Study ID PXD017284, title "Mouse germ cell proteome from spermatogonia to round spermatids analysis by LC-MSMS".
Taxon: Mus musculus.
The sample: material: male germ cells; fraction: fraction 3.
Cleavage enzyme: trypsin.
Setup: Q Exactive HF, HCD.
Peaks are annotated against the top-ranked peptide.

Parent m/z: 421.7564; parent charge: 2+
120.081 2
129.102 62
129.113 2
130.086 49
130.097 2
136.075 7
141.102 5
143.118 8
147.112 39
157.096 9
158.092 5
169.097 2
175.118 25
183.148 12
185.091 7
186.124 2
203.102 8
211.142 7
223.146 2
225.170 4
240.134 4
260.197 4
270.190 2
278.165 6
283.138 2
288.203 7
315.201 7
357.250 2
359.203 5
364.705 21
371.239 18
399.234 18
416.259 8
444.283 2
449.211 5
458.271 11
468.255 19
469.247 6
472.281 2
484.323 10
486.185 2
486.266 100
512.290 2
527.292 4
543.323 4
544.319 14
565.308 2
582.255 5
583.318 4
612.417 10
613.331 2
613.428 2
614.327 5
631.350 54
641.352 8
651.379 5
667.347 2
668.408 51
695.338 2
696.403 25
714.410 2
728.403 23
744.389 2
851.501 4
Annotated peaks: 147.112 = y1 | 260.197 = y2 | 357.250 = y3 | 444.283 = y4 | 270.190 = b2 | 399.234 = b3 | 486.266 = b4 | 583.318 = b5 | 696.403 = b6 | 129.102 = y1-H2O | 130.086 = y1-NH3 | 468.255 = b4-H2O | 565.308 = b5-H2O | 129.113 = a1 | 371.239 = a3 | 458.271 = a4 | 668.408 = a6 | 157.096 = internal SP-CO | 183.148 = internal PL-CO | 185.091 = internal SP | 211.142 = internal PL
Ranked matches: {"RIESPLK": "99%"}
Mods: none | Formula: C37H67N11O11 | Precursor error: -4.6 ppm | Explained intensity: 59% | Measured neutral mass: 841.498 Da